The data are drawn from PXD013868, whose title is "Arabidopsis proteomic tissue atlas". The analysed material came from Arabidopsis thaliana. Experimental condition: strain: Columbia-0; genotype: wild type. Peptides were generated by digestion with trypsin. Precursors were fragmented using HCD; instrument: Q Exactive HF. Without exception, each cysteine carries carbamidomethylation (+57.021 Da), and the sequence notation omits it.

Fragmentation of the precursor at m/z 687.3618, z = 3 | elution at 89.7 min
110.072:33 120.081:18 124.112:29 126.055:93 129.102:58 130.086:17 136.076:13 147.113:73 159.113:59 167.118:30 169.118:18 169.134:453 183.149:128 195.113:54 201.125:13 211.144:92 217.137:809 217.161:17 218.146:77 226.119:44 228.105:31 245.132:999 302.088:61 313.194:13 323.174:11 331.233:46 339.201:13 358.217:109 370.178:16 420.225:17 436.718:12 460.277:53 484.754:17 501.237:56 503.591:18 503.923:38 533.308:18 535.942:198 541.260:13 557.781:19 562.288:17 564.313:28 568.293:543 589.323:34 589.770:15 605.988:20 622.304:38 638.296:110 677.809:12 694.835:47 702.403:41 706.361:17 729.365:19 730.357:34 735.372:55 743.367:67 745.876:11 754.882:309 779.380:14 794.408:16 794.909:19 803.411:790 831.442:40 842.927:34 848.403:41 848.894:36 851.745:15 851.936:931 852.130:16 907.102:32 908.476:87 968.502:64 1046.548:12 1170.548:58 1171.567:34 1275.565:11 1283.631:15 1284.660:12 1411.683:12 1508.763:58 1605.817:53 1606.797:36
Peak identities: y1 +K at 147.113 | y2 +A at 218.146 | y3 +I at 331.233 | y4 +E at 460.277 | y5 +E at 589.323 | y6 +L at 702.403 | y7 +E at 831.442 | y8 +H at 968.502 | y8 2+ at 484.754 | y10 +SD at 1170.548 | y11 +I at 1283.631 | y12 +Q at 1411.683 | y12 2+ at 706.361 | y13 +P at 1508.763 | y13 2+ at 754.882 | y14 +P at 1605.817 | y14 2+ at 803.411 | y15 2+ +P at 851.936 | y15 3+ at 568.293 | y16 2+ +L at 908.476 | y16 3+ at 605.988 | b2 +LM at 245.132 | b3 +L at 358.217 | y1-H2O at 129.102 | y1-NH3 at 130.086 | y2-NH3 at 201.125 | y13-H2O 2+ at 745.876 | y14-H2O 2+ at 794.408 | y14-NH3 2+ at 794.909 | y15-H2O 2+ at 842.927 | a2 at 217.137 | int. PP-CO at 167.118 | int. LP-CO at 183.149 | int. PP at 195.113 | int. LP at 211.144 | int. PQ at 226.119 | int. PPQ at 323.174 | int. PQI at 339.201 | int. PPPQ at 420.225 | int. PPPQI at 533.308 | int. PQISD at 541.260 | immonium H at 110.072
Leading candidate: LMLPPPQISDHELEEIAK (99%)
Modified residues: none
Mass error: -1.2 ppm
Intensity explained: 76%
Cleavages seen: 15 of 17
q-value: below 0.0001
Measured neutral mass: 2059.064 Da